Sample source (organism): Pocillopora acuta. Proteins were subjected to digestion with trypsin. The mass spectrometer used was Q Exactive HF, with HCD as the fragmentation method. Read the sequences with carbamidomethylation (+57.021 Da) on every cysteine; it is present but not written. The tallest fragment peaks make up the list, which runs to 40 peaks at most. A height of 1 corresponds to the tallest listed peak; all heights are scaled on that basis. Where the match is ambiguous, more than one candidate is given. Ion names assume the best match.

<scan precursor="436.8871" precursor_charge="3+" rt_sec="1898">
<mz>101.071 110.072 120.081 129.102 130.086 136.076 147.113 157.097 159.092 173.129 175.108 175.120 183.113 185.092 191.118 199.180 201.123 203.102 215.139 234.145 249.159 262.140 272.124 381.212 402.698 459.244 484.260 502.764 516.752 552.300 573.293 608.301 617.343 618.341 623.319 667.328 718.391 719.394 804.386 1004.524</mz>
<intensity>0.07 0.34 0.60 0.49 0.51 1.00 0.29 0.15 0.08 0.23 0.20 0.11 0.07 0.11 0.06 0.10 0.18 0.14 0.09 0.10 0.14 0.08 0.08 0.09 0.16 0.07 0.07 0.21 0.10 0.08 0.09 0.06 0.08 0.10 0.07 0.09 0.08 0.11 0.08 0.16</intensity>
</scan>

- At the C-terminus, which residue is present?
  It is lysine (K).

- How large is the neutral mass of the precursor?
  1307.639 Da, found by subtracting 1.00728 from the m/z and multiplying the difference by 3.

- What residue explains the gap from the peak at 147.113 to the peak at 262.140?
  The observed gap, 115.027, agrees with the residue mass of aspartate (D), 115.027.

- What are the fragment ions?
  147.11 [y1], 262.14 [y2], 667.33 [y5], 804.39 [y6], 402.70 [y6++], 459.24 [y7++], 516.75 [y8++], 573.29 [y9++], 129.10 [y1-H2O], 130.09 [y1-NH3], 249.16 [a2], 110.07 [immonium H], 136.08 [immonium Y]

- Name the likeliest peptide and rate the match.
  YLDLHELYDK
Reliability: 0.99